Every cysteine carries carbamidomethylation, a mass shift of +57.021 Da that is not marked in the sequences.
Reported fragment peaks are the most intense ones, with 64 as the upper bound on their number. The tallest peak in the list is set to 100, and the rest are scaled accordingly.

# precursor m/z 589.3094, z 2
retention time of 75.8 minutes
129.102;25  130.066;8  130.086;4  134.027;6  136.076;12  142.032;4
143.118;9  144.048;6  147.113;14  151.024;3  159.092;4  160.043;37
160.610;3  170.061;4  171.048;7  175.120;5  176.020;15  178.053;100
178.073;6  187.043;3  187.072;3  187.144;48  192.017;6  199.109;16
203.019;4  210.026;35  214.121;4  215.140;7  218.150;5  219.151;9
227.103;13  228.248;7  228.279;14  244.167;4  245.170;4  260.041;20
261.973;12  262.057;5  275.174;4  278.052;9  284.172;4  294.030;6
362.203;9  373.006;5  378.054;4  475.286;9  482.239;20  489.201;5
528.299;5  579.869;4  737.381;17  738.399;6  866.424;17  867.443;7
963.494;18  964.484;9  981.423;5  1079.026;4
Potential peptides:
* TIPEFDISGAK - very strong
Modifications: none
Share of listed intensity explained: 31%
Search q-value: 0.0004
Measured neutral mass: 1176.604 Da
Fragment assignments:
mz,ion
129.102,y1-H2O+
130.086,y1-NH3+
147.113,y1+
187.144,a2+
215.140,b2+
218.150,y2+
275.174,y3+
362.203,y4+
475.286,y5+
482.239,y9++
489.201,PEFD internal
737.381,y7+
866.424,y8+
963.494,y9+

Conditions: Sample origin: Temnothorax nylanderi. The study asks how the cestode Anomotaenia brevis changes its ant intermediate host Temnothorax nylanderi, which lives longer and changes behaviour and colour when infected. Haemolymph proteomes of infected ants and uninfected ants were compared to find parasite-secreted proteins and shifts in host proteins. The digestion used trypsin. Fragmentation was carried out by HCD, with Q Exactive HF as the instrument.